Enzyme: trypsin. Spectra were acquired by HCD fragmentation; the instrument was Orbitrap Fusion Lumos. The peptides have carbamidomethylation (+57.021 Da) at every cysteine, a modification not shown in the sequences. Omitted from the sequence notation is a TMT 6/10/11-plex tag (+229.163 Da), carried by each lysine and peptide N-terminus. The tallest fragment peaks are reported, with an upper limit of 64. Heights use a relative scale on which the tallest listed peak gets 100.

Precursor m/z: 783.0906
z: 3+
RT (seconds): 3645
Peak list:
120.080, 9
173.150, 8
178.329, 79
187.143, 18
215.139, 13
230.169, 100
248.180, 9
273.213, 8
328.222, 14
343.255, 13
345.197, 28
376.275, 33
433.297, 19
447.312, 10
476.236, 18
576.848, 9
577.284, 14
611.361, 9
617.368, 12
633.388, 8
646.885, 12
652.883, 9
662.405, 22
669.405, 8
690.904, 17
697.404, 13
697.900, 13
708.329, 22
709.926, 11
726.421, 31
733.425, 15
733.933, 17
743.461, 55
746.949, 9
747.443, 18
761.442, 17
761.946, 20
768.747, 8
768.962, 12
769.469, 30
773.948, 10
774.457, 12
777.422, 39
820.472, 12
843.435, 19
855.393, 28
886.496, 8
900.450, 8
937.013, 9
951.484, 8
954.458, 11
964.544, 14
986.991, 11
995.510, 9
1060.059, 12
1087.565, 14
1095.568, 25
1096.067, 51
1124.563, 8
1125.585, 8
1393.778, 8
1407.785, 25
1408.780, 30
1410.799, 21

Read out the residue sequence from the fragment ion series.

The precursor's neutral mass is 2346.250 Da, given m/z 783.0906 and charge 3+.

y ladder, read from the C-terminal end, beginning with water plus a proton (19.018):
y1 376.275: +357.257 = K(+229.16)
y2 447.312: +71.037 = A
y4 662.405: +215.093 = perhaps N + T, or Q + S (order unknown)
y5 777.422: +115.017 = D
Gap between the last y ion and the whole peptide (MH+): 1569.84 = an unresolved gap

b ladder, starting at 1.007 for a proton, read from the N-terminus:
b1 345.197: +344.190 = D with the terminal +229.16
b2 476.236: +131.039 = M
b3 577.284: +101.048 = T
b4 708.329: +131.045 = M
b5 855.393: +147.064 = F
b6 954.458: +99.065 = V

Given the precursor mass, the b ion at 954.458 and the y ion at 777.422 break bonds that are 616.38 apart: an unresolved gap

The steps fix DMTMFV[gap 616.38]D[gap 215.093]AK, where a mass stands for residues that they leave open.

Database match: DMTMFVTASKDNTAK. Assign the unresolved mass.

TASK(tmt) accounts for the 616.38 gap (calc. 616.375).
NT accounts for the 215.093 gap (calc. 215.091).
The whole peptide comes to 2346.253 Da, against 2346.250 measured.

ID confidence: secure
Annotation: 230.169 [intact tag]; 777.422 [y5]; 376.275 [y1]; 855.393 [b5]; 345.197 [b1]; 708.329 [b4]; 662.405 [y4]; 843.435 [b11++]; 476.236 [b2]; 577.284 [b3]; 697.900 [y9++ isotope]; 697.404 [y9++]; 820.472 [y11++]; 646.885 [y8++]; 954.458 [b6]; 447.312 [y2]; 120.080 [F immonium]; 746.949 [y10++]; 611.361 [y7++]; 900.450 [b12++]